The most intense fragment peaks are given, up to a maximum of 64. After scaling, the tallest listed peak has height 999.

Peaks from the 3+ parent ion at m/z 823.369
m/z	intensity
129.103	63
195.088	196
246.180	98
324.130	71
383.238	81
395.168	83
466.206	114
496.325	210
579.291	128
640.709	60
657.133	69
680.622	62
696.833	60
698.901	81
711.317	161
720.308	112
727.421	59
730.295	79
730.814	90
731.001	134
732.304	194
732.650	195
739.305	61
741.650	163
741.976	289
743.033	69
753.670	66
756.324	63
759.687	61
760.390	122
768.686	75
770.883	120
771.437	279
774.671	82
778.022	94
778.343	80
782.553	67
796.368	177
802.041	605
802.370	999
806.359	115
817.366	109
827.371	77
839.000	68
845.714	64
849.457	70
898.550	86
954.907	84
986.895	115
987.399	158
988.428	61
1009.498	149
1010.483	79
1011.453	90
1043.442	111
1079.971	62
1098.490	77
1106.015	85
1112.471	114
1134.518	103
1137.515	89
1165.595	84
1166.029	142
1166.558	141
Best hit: HGEAALKM[Oxidation]EC[Carbamidomethyl]C[Carbamidomethyl]GVC[Carbamidomethyl]HTDLHVK
Assignment confidence: very strong
Also possible: none close
Matched intensity: 45%
Cleavages seen: 12 of 20
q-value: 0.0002
Precursor neutral mass: 2467.085 Da
Order not shown by the fragments: K7-C11, G12-V13, H15-D17, V20-K21
Annotation:
ion	m/z
precursor-CH4SO(3+) isotope	802.370
precursor-CH4SO(3+)	802.041
y4	496.325
b2	195.088
b17(2+) isotope	987.399
y8	1009.498
y20(2+)	1166.029
b6	579.291
b17(2+)	986.895
b5	466.206
b18(2+)	1043.442
precursor-H2O(3+)	817.366
y2	246.180
y19(2+)	1137.515
y10	1165.595
b4	395.168
y3	383.238
b3	324.130
y7	849.457
y1-H2O	129.103

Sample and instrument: Digest: trypsin. Instrument used: LTQ Orbitrap Elite. Fragmentation used: HCD.